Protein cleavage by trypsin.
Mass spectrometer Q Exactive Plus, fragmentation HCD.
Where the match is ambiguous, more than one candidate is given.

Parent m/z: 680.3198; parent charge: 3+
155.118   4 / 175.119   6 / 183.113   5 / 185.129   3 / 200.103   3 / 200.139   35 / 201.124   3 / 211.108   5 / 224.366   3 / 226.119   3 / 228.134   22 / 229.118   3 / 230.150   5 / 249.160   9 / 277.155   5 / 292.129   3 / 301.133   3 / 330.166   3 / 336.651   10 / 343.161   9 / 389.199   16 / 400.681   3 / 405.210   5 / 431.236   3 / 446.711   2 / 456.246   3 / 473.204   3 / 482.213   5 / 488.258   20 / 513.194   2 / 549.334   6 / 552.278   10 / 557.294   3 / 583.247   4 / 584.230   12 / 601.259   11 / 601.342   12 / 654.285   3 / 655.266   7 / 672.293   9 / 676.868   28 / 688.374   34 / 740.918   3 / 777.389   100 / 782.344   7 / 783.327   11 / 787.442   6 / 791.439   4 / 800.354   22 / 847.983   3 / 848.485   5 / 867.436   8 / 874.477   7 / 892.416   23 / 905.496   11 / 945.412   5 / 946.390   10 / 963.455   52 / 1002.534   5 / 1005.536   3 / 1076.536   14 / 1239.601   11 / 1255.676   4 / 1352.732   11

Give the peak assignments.
175.119 -> y1; 405.210 -> y3; 552.278 -> y4; 777.389 -> y6; 389.199 -> y6^2; 892.416 -> y7; 446.711 -> y7^2; 963.455 -> y8; 1076.536 -> y9; 1239.601 -> y10; 601.259 -> b6; 672.293 -> b7; 800.354 -> b8; 513.194 -> b5-NH3; 583.247 -> b6-H2O; 584.230 -> b6-NH3; 654.285 -> b7-H2O; 655.266 -> b7-NH3; 782.344 -> b8-H2O; 783.327 -> b8-NH3; 945.412 -> b9-H2O; 946.390 -> b9-NH3; 185.129 -> int IA; 200.103 -> int AQ; 226.119 -> int PQ; 249.160 -> int YI-CO; 277.155 -> int YI; 292.129 -> int QY

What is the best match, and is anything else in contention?
QSAENAAQYIADPQFTER (confidence 0.99)
Probably mixed in: NLDLTKPPGVGASVSIGQQR, 3+, precursor 679.71. Ions: 228.134 -> b2; 343.161 -> b3; 431.236 -> y3; 456.246 -> b4; 488.258 -> y4; 557.294 -> b5; 601.342 -> y5; 688.374 -> y6; 787.442 -> y7; 874.477 -> y8; 1002.534 -> y10; 1255.676 -> y13; 1352.732 -> y14